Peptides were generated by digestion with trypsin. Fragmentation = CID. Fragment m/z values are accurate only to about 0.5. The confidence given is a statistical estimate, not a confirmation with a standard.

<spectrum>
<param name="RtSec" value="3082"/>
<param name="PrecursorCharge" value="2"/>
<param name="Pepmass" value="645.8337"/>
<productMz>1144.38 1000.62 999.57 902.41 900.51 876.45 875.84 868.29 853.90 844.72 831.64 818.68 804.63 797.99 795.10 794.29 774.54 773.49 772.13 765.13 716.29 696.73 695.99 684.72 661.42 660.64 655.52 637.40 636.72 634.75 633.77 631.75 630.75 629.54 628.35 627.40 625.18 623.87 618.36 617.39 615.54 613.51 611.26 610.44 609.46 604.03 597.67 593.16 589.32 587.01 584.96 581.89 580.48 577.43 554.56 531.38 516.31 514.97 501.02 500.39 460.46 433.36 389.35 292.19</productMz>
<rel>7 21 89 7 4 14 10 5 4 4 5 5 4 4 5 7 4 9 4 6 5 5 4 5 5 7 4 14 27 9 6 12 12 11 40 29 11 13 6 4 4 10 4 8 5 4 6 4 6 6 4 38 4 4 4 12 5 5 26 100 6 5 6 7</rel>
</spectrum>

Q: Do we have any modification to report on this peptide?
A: No modification to report.

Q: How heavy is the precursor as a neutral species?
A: Mass (neutral) 1289.653 Da, computed as (m/z − 1.00728) × 2.

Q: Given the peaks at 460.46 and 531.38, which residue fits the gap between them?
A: For a gap of 70.92, the match is alanine (A), with residue mass 71.04.

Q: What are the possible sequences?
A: {"AGYPEIEAAIEK": "99%"}

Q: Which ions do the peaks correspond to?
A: 292.19 b3, 460.46 y4, 500.39 y9 2+ or b5-H2O, 531.38 y5, 581.89 y10 2+, 613.51 b6-H2O, 636.72 precursor-H2O 2+, 773.49 y7, 774.54 y7 isotope, 999.57 y9, 1000.62 y9 isotope

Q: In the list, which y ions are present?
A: y4, y5, y7, y9 and y10.